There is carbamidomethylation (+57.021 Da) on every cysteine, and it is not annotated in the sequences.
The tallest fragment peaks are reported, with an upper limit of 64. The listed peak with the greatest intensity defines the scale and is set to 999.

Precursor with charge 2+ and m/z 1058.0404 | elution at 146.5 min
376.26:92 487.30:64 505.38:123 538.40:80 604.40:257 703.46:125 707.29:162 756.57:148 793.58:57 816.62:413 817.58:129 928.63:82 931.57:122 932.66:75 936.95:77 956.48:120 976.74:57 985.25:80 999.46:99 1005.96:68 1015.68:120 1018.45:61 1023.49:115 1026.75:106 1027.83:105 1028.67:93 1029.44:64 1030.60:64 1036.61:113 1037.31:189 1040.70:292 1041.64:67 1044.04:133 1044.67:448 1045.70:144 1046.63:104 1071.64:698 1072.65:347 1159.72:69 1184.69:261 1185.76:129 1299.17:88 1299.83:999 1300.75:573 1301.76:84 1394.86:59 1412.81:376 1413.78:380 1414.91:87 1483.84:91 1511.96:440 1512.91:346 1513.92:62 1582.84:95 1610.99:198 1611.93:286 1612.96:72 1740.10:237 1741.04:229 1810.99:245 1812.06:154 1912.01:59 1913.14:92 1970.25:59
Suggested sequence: [Gln->pyro-Glu]-QLPWREYDIDIVVEATGK, probability 99%
Formula: C97H147N23O30 | Calculated mass: 2114.0684 Da | Bond coverage: 12 of 17 | Protein match: Glyceraldehyde-3-phosphate dehydrogenase 2 (gapB, O34425) | Location: 82-99 | Organism: Bacillus subtilis | Precursor neutral mass: 2114.066 Da | Order not fixed by the main ion series: Q1-E6
Interpreted peaks:
mz,ion
376.26,y4
487.30,y5-H2O
505.38,y5
604.40,y6
703.46,y7
756.57,b12^2+
793.58,b6
816.62,y8
817.58,y8 isotope
928.63,a7
931.57,y9
932.66,y9 isotope
956.48,b7
985.25,b17^2+
1026.75,y10-H2O
1044.67,y10
1045.70,y10 isotope
1071.64,b8
1072.65,b8 isotope
1159.72,y11
1184.69,b9
1185.76,b9 isotope
1299.83,b10
1300.75,b10 isotope
1394.86,b11-H2O
1412.81,b11
1413.78,b11 isotope
1483.84,a12
1511.96,b12
1512.91,b12 isotope
1610.99,b13
1740.10,b14
1741.04,b14 isotope
1810.99,b15
1812.06,b15 isotope
1912.01,b16

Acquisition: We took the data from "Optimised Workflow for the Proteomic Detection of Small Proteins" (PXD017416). Sample from Bacillus subtilis subsp. subtilis str. 168. Sample details: strain: 168 trp+; material: cells; extract: Lys-C digest; method: LTQ Orbitrap Elite, CID. How were the ions fragmented? By CID. Fragment masses are of low resolution, good to about 0.5 m/z.